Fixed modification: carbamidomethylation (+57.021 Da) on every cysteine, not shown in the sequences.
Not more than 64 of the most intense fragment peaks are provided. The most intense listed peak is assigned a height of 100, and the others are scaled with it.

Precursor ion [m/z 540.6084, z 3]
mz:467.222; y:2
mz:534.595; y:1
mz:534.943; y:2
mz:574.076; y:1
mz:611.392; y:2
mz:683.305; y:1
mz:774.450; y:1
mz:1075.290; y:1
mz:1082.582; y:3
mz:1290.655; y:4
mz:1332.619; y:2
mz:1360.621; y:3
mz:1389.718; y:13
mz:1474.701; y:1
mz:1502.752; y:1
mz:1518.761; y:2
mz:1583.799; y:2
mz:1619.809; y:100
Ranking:
#1 TEVHESYYK(+86.04)HLK	85%
Precursor mass error: +2.6 ppm | Intensity explained: 92% | Bond coverage: 8 of 11 | Observed mass: 1618.803 Da
Fragment assignments:
ion	m/z
b4+	467.222
parent-H2O+++	534.595
y4+	611.392
b6+	683.305
y5+	774.450
y9+	1290.655
a10+	1332.619
b10+	1360.621
y10+	1389.718
y11+	1518.761
parent+	1619.809

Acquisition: Sample origin: Mus musculus. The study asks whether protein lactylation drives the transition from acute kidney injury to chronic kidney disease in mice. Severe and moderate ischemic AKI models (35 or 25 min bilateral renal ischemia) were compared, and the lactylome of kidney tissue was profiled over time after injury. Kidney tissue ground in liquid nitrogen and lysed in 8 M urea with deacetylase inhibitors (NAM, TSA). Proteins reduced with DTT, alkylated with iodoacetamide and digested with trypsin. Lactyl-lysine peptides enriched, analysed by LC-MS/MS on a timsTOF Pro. Experimental condition: material: kidney. Digestion of the proteins employed trypsin. Run on timsTOF Pro. These are deconvoluted peaks, so an ion of higher charge, the precursor included, can appear at its 1+ m/z.